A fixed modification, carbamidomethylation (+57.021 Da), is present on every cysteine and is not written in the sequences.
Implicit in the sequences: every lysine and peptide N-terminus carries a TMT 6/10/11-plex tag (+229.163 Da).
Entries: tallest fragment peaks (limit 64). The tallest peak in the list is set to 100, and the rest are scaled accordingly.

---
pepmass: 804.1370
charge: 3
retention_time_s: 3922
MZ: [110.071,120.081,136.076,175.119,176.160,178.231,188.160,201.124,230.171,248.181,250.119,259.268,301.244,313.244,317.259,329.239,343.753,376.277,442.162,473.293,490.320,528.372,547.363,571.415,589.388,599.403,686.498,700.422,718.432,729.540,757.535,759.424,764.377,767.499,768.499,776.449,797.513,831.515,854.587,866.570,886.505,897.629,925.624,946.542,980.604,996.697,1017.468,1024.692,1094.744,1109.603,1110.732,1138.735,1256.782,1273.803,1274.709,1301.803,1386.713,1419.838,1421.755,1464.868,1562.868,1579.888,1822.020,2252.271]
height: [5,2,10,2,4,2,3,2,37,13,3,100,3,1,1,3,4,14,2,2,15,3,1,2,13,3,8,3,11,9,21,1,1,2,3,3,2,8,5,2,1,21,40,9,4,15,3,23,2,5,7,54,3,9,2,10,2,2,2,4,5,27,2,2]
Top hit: VKAPAVNYYDLEVNK
Match confidence: almost certain
Elemental formula: C103[13C]12H183N22[15N]3O30; Theoretical neutral mass: 2409.3876 Da; Explained intensity: 67%; Bonds covered: 14 of 14; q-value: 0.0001
Annotation:
1138.735: b7
925.624: b5
230.171: cleaved tag
1579.888: b10
1024.692: b6
757.535: b3
897.629: a5
490.320: y2
996.697: a6
376.277: y1
589.388: y3
718.432: y4
136.076: imm(Y)
1301.803: b8
1273.803: a8
946.542: y6
729.540: a3
831.515: y5
686.498: b2
854.587: b4
1562.868: b10-NH3
1109.603: y7
343.753: b2++
1464.868: b9
329.239: b1
301.244: a1
700.422: y4-H2O
473.293: y2-NH3
1822.020: b12
1386.713: y9
442.162: internal YYD

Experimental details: Sample organism: Bacillus subtilis PY79. Conditions of this sample: strain: PY79; material: mature spores; extract: high pH reversed-phase peptide fraction; fraction: 5. Peptides were produced with trypsin as the protease. Instrument: Orbitrap Fusion.